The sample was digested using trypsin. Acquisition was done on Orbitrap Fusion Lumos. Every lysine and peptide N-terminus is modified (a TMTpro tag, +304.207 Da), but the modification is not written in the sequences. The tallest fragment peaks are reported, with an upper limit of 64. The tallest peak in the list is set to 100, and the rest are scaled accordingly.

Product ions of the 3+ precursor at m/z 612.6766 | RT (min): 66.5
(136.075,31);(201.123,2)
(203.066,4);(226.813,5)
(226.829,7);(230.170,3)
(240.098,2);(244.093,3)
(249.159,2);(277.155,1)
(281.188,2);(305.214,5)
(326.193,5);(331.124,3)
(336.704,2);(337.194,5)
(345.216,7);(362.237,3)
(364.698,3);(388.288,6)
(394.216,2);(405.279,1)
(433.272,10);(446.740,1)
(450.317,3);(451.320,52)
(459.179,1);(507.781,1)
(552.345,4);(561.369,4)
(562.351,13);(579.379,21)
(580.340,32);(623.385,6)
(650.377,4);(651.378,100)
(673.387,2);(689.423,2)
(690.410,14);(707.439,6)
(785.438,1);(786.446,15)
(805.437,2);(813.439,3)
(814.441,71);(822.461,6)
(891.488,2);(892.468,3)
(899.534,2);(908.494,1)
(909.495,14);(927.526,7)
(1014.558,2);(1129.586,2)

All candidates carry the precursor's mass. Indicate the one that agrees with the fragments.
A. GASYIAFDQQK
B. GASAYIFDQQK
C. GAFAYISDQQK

(C)

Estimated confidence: 99%
Assigned peaks: imm Y at 136.075 | int(IS) at 201.123 | int(SD) at 203.066 | int(DQ) at 244.093 | int(YI-CO) at 249.159 | int(YI) at 277.155 | whole tag at 305.214 | int(SDQ) at 331.124 | b1 at 362.237 | a2 at 405.279 | b2 at 433.272 | y5-NH3++ at 446.740 | y1 at 451.320 | a3 at 552.345 | y2-H2O at 561.369 | y2-NH3 at 562.351 | y2 at 579.379 | b3 at 580.340 | a4 at 623.385 | b4 at 651.378 | y3-H2O at 689.423 | y3-NH3 at 690.410 | y3 at 707.439 | a5 at 786.446 | y4-NH3 at 805.437 | b5 at 814.441 | y4 at 822.461 | y5-H2O at 891.488 | y5-NH3 at 892.468 | a6 at 899.534 | y5 at 909.495 | b6 at 927.526 | b7 at 1014.558 | b8 at 1129.586